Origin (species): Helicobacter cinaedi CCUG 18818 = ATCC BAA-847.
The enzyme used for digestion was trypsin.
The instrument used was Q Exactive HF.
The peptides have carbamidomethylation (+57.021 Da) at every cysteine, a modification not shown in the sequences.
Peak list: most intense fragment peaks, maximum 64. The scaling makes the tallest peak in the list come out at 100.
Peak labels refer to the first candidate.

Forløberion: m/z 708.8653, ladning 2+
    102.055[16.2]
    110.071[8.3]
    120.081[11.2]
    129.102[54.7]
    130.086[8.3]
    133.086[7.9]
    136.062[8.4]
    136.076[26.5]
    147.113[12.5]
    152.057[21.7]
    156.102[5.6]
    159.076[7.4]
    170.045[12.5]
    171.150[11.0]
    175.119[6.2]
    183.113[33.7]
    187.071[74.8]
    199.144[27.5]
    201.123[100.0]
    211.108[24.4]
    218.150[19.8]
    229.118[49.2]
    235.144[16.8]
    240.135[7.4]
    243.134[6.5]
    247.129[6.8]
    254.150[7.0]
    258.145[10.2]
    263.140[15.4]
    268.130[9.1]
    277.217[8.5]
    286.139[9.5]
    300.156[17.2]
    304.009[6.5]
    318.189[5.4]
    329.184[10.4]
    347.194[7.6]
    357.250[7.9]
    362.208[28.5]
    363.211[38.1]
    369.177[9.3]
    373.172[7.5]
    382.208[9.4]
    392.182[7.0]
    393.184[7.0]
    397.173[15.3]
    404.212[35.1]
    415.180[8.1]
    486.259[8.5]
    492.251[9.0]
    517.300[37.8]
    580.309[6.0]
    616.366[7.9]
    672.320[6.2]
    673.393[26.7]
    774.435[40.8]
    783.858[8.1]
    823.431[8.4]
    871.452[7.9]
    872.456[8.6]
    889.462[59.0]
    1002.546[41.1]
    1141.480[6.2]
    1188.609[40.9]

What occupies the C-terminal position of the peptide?
K, that is, lysine.

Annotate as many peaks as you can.
- 147.113: y1 +K
- 218.150: y2 +A
- 347.194: y3 +E
- 404.212: y4 +G
- 517.300: y5 +L
- 616.366: y6 +V
- 673.393: y7 +G
- 774.435: y8 +T
- 889.462: y9 +D
- 1002.546: y10 +L
- 1188.609: y12 +GE
- 229.118: b2 +EV
- 286.139: b3 +G
- 415.180: b4 +E
- 129.102: y1-H2O
- 130.086: y1-NH3
- 329.184: y3-H2O
- 871.452: y9-H2O
- 211.108: b2-H2O
- 268.130: b3-H2O
- 397.173: b4-H2O
- 102.055: a1
- 201.123: a2
- 258.145: a3
- 159.076: int(TG)
- 187.071: int(GE)
- 243.134: int(EL)
- 300.156: int(GEL)
- 373.172: int(DTGV)
- 872.456: y9-H2O M+1

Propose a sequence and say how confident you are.
- EVGELDTGVLGEAK: 99%

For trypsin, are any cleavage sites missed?
No, none.

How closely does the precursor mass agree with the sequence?
The theoretical value, m/z 708.8645, yields a relative error of +1.2 ppm.